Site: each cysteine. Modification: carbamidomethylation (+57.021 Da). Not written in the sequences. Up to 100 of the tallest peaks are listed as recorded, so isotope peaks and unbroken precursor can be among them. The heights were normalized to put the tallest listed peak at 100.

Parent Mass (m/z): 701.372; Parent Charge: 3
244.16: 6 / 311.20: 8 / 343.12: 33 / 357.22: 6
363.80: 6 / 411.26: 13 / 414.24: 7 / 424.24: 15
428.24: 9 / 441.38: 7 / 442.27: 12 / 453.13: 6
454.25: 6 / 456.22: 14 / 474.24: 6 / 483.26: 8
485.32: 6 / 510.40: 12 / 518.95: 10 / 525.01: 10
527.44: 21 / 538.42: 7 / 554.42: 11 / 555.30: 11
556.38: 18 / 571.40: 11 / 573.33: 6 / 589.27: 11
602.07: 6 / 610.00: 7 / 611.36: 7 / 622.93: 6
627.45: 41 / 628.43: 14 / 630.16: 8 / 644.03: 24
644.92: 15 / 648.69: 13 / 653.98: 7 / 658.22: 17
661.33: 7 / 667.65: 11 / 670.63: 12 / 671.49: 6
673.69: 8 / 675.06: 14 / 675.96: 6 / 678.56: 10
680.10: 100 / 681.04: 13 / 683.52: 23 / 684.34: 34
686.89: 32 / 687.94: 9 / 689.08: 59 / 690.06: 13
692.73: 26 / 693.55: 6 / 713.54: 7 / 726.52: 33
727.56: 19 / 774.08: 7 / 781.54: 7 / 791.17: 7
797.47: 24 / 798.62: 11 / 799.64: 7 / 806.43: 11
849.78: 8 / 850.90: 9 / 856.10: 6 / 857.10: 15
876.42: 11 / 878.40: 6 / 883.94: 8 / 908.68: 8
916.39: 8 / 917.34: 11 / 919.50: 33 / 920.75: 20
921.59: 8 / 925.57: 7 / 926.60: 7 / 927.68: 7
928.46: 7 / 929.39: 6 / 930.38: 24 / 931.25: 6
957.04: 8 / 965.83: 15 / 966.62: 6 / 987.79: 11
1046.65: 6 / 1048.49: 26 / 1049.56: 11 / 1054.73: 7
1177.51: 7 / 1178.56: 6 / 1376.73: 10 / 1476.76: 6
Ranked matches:
1) [Carbamyl]-EYWRQLEEQAVAAKLPK [fairly high]
Elemental formula: C95H148N26O28 | Cleavages seen: 14 of 16 | Source protein: Surfactin synthase subunit 1 (srfAA, P27206)
Annotated peaks: 244.16 is y2 | 357.22 is y3 | 363.80 is y7 2+ | 485.32 is y4 | 518.95 is y10-H2O 2+ | 525.01 is b7 2+ | 538.42 is y5-H2O | 556.38 is y5 | 589.27 is b8 2+ | 627.45 is y6 | 628.43 is y6 13C | 661.33 is b4-NH3 | 680.10 is b10-H2O 2+ | 689.08 is b10 2+ | 726.52 is y7 | 727.56 is y7 13C | 774.08 is b12 2+ | 791.17 is y14 2+ | 797.47 is y8 | 798.62 is y8 13C | 806.43 is b5 | 883.94 is y15 2+ | 919.50 is b6 | 925.57 is y9 | 930.38 is b15 2+ | 965.83 is y16 2+ | 1048.49 is b7 | 1049.56 is b7 13C | 1054.73 is y10 | 1177.51 is b8 | 1178.56 is b8 13C | 1376.73 is b10

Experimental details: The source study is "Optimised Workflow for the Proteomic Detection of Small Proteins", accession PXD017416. The biological material was derived from Bacillus subtilis subsp. subtilis str. 168. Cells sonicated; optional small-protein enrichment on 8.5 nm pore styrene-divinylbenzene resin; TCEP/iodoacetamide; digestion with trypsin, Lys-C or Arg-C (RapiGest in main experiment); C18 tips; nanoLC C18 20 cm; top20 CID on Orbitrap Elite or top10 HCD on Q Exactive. The sample: strain: 168 trp+; material: cells; extract: Lys-C digest; method: LTQ Orbitrap Elite, CID. Protease used: trypsin. How were the ions fragmented? By CID. Fragment tolerance: 0.5 m/z.